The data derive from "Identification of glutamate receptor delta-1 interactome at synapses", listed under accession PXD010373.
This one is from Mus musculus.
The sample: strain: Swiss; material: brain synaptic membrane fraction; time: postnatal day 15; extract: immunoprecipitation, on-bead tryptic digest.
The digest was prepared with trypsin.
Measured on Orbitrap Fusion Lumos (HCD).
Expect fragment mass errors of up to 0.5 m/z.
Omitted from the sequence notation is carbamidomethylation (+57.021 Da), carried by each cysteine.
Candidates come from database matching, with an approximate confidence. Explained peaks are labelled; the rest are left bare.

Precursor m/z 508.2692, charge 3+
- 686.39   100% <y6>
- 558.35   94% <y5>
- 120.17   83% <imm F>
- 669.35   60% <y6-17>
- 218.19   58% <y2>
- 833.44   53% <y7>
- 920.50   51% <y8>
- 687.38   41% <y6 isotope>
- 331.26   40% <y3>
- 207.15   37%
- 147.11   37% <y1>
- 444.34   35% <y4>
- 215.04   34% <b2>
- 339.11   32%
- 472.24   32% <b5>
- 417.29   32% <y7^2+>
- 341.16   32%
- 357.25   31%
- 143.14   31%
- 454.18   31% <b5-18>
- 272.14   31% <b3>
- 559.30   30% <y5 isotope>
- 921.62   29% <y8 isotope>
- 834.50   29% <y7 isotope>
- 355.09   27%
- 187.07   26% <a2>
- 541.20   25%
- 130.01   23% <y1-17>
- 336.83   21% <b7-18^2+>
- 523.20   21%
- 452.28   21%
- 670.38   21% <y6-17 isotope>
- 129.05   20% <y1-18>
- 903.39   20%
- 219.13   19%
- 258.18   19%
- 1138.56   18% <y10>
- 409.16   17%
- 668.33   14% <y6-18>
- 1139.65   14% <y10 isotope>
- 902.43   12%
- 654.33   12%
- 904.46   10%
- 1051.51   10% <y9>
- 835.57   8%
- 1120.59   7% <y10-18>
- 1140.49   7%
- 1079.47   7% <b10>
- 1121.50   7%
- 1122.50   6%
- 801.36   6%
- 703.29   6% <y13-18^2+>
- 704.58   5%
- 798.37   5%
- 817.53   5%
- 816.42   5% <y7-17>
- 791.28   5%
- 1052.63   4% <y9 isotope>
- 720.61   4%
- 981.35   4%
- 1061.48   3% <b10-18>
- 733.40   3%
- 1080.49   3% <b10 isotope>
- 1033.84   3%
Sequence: VDGISMSFQNLLAK
Estimated probability: 0.99
Calculated mass: 1521.7861 Da | Precursor mass error: -0.2 ppm | Matched intensity: 72% | Cleavages seen: 12 of 13 | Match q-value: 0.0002 | From protein: AP-3 complex subunit delta-1 (Ap3d1, O54774) | Location: 1120-1133 | Protein's organism: Mus musculus | Neutral mass: 1521.786 Da | Stretches of unproven order: V1-D2